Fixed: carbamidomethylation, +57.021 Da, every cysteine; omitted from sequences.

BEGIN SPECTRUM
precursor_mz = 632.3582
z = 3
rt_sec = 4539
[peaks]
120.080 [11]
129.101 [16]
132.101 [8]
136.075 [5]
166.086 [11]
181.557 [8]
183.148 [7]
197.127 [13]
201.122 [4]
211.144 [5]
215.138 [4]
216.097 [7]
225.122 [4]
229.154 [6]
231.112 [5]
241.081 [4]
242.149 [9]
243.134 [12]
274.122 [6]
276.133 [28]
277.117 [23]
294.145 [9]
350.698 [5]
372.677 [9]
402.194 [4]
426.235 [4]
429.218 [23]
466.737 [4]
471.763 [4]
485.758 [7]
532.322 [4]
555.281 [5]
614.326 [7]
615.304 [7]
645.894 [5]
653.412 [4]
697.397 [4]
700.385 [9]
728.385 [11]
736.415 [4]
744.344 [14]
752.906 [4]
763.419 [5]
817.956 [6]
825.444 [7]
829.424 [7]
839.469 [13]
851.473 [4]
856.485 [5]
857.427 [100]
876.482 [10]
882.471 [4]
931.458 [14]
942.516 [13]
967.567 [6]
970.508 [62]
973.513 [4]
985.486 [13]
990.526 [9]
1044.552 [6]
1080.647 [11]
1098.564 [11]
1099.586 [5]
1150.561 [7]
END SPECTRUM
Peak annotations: 132.101 y1+ +I; 242.149 b2+ +QL; 653.412 b6+; 839.469 b8+ +GE; 967.567 b9+ +K; 1080.647 b10+ +I; 645.894 b12++ +PL; 817.956 b15++ +SQE; 882.471 b16++ +E; 243.134 y2-H2O+; 225.122 b2-NH3+; 532.322 b10-NH3++
Sequence: QLRIAAGEKIPLSQEEI
Match probability: 90%
Mods: none
Theoretical neutral mass: 1894.0524 Da
Share of listed intensity explained: 13%
Bonds covered: 8 of 16
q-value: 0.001
From protein: Methylcrotonoyl-CoA carboxylase subunit alpha, mitochondrial (MCCC1, Q96RQ3)
Location: 359-375
Specificity: one end was not made by the enzyme

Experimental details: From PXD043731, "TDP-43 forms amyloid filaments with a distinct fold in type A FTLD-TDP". The sample was sourced from Homo sapiens. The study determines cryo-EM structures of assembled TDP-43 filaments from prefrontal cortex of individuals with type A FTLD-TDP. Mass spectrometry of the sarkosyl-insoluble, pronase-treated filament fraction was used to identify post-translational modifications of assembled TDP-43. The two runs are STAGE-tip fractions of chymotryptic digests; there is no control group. Digested with chymotrypsin. Fragmentation was carried out by HCD, with Orbitrap Eclipse as the instrument.